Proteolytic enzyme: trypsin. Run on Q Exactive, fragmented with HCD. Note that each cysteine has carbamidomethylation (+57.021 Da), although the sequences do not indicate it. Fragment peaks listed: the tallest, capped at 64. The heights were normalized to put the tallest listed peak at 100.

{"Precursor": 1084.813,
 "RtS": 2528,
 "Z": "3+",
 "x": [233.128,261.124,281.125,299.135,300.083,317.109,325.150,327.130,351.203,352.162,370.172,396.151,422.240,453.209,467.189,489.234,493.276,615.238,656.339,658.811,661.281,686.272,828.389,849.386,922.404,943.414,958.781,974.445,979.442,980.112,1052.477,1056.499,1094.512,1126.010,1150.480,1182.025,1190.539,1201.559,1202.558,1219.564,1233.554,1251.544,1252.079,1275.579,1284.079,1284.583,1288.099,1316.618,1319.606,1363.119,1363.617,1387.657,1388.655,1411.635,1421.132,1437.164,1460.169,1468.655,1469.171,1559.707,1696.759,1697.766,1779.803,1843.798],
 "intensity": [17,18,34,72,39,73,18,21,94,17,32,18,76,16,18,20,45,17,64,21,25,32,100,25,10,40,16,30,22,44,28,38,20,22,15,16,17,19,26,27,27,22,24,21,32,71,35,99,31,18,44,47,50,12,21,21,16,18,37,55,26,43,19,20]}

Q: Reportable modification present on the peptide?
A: Yes. What should be reported: oxidation on M14.

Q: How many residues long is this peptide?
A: The peptide has 30 residues.

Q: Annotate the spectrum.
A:
- 828.389: y8
- 1316.618: y12
- 351.203: y3
- 422.240: y4
- 317.109: b3
- 299.135: internal PNS
- 1284.583: y23++ iso1
- 656.339: y6
- 1559.707: y15
- 1388.655: y13 iso1
- 1387.657: y13
- 493.276: y5
- 1363.617: y25++ iso1
- 1697.766: y16 iso1
- 943.414: y9
- 300.083: b3-NH3
- 1056.499: y10
- 281.125: internal PNS-H2O
- 370.172: internal PNSA
- 1284.079: y23++
- 686.272: b7
- 1319.606: y24++
- 1052.477: y19++
- 1233.554: y22++
- 1219.564: y11
- 1696.759: y16
- 1202.558: y11-H2O iso1
- 661.281: internal PYLDGD
- 1252.079: y23-CH4SO++
- 1126.010: y20++
- 979.442: y27+++
- 658.811: y12++
- 327.130: internal NDP
- 1843.798: y17
- 489.234: internal PYLD
- 1201.559: y11-H2O
- 1779.803: y17-CH4SO
- 261.124: internal PY
- 1468.655: y27++
- 396.151: b4-H2O
- 1363.119: y25++
- 615.238: b6
- 233.128: internal PY-CO
- 1411.635: y26-NH3++
- 922.404: y17++

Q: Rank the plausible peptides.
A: SNDPNSATSQFFIM(+15.99)HGDAPYLDGDYAAFGK (prob. 99%)